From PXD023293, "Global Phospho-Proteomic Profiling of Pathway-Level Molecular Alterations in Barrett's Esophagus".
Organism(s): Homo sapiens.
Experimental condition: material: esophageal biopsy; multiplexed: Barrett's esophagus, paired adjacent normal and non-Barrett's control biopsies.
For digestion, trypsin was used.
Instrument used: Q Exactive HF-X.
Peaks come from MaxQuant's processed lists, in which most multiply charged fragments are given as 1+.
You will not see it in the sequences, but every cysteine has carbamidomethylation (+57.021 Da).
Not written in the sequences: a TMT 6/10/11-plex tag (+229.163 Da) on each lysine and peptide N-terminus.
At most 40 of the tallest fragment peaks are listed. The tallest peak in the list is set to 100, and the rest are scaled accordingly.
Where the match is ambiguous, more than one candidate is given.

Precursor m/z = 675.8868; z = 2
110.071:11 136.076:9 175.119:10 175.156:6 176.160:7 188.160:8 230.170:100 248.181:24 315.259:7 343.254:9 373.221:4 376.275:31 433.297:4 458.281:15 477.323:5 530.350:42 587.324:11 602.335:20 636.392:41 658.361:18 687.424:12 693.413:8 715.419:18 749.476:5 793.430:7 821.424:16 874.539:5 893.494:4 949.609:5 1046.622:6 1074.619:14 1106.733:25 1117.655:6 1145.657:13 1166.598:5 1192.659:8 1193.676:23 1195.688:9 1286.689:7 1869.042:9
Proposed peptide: LDEAYPGK (near certain)
Modified residues: only the fixed ones
Formula: C56[13C]8H101N11[15N]2O18
Error: -0.5 ppm
Share of listed intensity explained: 48%
Order taken from the database: none
Fragment ions:
230.170 whole tag
530.350 y3
376.275 y1
658.361 b4
821.424 b5
458.281 b2
587.324 b3
343.254 b1
136.076 imm. Y
693.413 y4
315.259 a1
793.430 a5
893.494 y6
433.297 y2